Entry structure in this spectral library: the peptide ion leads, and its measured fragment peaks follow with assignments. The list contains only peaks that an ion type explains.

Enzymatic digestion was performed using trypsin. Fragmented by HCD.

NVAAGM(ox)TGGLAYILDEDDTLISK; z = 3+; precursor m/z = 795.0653
129.10 21 y1-H2O
136.08 100 Imm-Y
147.11 17 y1
186.12 32 a2
187.15 40 TL-CO internal
201.12 8 IS internal
214.12 23 b2
215.14 18 TL internal
229.12 7 LD internal
234.15 25 y2
285.16 12 b3
330.17 7 DTL internal
347.23 14 y3
561.36 9 y5
775.35 10 b9
791.42 10 y7
888.43 10 b10
920.46 14 y8
959.47 19 b11
1035.49 32 y9
1122.52 9 b12
1148.58 28 y10
Estimated confidence: 99%